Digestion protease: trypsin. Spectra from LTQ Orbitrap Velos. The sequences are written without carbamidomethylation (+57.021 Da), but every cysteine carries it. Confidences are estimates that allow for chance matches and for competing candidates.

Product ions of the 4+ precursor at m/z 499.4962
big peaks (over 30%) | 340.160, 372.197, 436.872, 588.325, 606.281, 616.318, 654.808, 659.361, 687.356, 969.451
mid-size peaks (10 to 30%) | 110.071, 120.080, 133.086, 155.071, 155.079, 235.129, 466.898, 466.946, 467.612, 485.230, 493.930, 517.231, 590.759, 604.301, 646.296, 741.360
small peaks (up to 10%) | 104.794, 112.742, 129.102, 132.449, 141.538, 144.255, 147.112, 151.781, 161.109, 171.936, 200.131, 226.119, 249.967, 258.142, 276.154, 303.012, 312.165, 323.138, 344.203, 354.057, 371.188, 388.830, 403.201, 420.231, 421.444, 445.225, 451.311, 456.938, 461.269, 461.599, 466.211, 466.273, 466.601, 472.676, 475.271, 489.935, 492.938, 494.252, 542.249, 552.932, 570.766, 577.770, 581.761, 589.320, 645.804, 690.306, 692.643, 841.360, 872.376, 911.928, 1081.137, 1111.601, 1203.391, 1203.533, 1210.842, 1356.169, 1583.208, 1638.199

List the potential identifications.
* RSGAPFAPGANPMHGRDEK - 99%

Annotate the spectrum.
y1 (147.112); y2 (276.154); y5 (604.301); y6 (741.360); y6^2 (371.188); y8 (969.451); y8^2 (485.230); y9^2 (542.249); y10^2 (577.770); y11^2 (606.281); y12^2 (654.808); y12^3 (436.872); b4 (372.197); b5^2 (235.129); b6 (616.318); b7 (687.356); y1-H2O (129.102); y2-H2O (258.142); y12-H2O^2 (645.804); y12-NH3^2 (646.296); a4 (344.203); a6 (588.325); a7 (659.361); int PG (155.079); int GAP (226.119); int PGAN (340.160); int HGRD (466.211); immonium H (110.071); immonium F (120.080)

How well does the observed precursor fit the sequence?
Calculated m/z: 499.4958; error: +0.8 ppm.

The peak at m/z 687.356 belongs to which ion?
That peak, m/z 687.356, is b7: the first 7 residues (RSGAPFA), charge 1+.

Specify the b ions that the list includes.
b4, b5, b6 and b7.

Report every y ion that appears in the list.
y1, y2, y5, y6, y8, y9, y10, y11 and y12.